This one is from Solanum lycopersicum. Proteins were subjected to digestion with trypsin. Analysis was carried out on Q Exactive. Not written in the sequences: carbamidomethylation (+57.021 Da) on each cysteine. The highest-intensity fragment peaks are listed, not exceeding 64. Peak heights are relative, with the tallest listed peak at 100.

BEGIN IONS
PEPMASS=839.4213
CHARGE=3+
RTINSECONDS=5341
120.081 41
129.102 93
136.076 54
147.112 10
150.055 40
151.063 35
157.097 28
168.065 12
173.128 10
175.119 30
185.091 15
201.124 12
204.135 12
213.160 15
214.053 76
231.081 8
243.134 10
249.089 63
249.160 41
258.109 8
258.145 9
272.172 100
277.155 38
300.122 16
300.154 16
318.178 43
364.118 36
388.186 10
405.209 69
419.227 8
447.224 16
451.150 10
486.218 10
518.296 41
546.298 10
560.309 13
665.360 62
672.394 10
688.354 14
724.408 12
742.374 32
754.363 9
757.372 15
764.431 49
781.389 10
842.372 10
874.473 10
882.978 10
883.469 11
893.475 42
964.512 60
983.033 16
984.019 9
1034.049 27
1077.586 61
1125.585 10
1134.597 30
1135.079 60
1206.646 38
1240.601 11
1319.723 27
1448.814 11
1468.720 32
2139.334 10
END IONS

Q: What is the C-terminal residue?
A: Lysine (K)

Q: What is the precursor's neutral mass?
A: Applying (m/z − 1.00728) × 3 yields 2515.242 Da.

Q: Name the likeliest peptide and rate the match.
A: TM(+15.99)DSTSLTSEKLELAEVFLSNGK
Confidence: 0.99

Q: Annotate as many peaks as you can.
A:
y1 147.112
y2 204.135
y3 318.178
y4 405.209
y5 518.296
y6 665.360
y7 764.431
y8 893.475
y9 964.512
y10 1077.586
y11 1206.646
y12 1319.723
y13^2 724.408
y16^2 882.978
y18^2 983.033
y21^2 1134.597
b2 249.089
b3 364.118
b4 451.150
y1-H2O 129.102
y4-NH3 388.186
y16-NH3^2 874.473
y21-H2O^2 1125.585
b2-CH4SO 185.091
b2-H2O 231.081
b3-CH4SO 300.122
int. SL-CO 173.128
int. SL 201.124
int. LE 243.134
int. EK 258.145
int. AEV 300.154
int. AEVF 447.224
imm F 120.081

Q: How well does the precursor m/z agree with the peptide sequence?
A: The theoretical value, m/z 839.4194, yields a relative error of +2.3 ppm.

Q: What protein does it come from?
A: Proteasome subunit alpha type (LOC101257034, A0A3Q7F6F6), residues 199 to 221.